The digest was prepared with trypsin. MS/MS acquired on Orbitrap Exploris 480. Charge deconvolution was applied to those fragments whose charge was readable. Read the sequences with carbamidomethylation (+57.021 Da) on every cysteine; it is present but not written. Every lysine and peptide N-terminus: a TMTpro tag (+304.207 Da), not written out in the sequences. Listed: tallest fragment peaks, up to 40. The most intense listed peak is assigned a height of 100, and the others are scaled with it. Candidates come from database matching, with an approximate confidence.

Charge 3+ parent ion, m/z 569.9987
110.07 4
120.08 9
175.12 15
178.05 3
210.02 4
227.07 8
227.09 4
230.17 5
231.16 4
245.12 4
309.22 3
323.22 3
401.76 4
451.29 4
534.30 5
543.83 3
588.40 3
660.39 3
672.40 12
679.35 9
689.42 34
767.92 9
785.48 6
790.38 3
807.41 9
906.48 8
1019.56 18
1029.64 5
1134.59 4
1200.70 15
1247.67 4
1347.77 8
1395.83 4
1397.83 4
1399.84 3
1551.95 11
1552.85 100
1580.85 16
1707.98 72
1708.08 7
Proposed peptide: RIDIVQGNFVSR
Reliability: 99%
Also possible: -
Elemental formula: C69[13C]7H127N21[15N]2O21
Mass error: -0.6 ppm
Precursor neutral mass: 1706.974 Da
Peptide ends: one end was not made by the enzyme
Fragment assignments: 1707.98 = prec | 689.42 = b3 | 1019.56 = y9 | 175.12 = y1 | 1200.70 = b8 | 672.40 = b3-17 | 120.08 = imm F | 679.35 = y6 | 807.41 = y7 | 906.48 = y8 | 1347.77 = b9 | 785.48 = b4-17 | 1029.64 = b6 | 401.76 = b4^2 | 245.12 = y2-17 | 231.16 = b1^2 | 1247.67 = y11 | 1134.59 = y10 | 451.29 = b5^2 | 543.83 = b7^2 | 790.38 = y7-17